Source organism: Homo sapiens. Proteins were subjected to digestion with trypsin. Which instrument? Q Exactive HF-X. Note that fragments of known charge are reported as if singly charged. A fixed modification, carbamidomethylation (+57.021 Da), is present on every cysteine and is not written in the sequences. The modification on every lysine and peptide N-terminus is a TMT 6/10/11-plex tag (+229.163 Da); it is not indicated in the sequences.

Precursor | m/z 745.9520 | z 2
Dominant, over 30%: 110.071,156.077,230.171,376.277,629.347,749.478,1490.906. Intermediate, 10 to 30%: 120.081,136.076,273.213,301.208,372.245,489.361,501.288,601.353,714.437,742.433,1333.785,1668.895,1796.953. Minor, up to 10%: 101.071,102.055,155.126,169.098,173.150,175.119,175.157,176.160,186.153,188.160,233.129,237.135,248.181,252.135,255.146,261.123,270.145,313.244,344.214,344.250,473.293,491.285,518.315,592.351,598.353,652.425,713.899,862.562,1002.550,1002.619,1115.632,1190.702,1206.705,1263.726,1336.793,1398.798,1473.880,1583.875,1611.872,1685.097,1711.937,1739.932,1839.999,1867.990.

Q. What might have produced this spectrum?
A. AAEQLPYLK
Chance of being right: 99%

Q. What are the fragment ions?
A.
230.171,cleaved tag
749.478,y4
629.347,b4
1490.906,p
376.277,y1
742.433,b5
501.288,b3
301.208,b1
372.245,b2
489.361,y2
273.213,a1
136.076,immonium Y
601.353,a4
714.437,a5
862.562,y5
473.293,a3
344.250,a2
1002.550,b7
652.425,y3
101.071,immonium Q
1190.702,y8
102.055,immonium E
1115.632,b8

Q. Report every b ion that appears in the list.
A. b1, b2, b3, b4, b5, b7 and b8.

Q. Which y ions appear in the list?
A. y1, y2, y3, y4, y5 and y8.

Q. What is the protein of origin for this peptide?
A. 6-phosphofructo-2-kinase/fructose-2,6-bisphosphatase 4 (PFKFB4, Q16877), residues 406 to 414.

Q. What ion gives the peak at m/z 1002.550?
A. The ion at m/z 1002.550 is b7, corresponding to the first 7 residues (AAEQLPY), charge 1+.